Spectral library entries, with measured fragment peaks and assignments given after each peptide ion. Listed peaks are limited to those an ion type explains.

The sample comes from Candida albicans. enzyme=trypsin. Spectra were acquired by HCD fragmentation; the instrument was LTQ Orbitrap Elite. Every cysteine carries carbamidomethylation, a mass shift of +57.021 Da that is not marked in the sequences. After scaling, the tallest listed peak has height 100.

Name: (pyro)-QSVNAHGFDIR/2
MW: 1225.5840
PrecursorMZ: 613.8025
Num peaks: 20
101.072 5 Q immonium
110.072 34 H immonium
120.082 8 F immonium
158.093 6 y1-17
175.120 27 y1
214.120 7 VN internal
271.177 5 y2-17
280.130 4 b3-18
288.204 100 y2
372.695 9 y6^2
412.185 11 b4
457.184 10 HGFD internal
483.223 10 b5
592.287 6 a6
605.291 5 precursor-17^2
607.324 27 y5
620.281 6 b6
744.383 17 y6
815.421 8 y7
939.399 14 b9
Reliability: 99%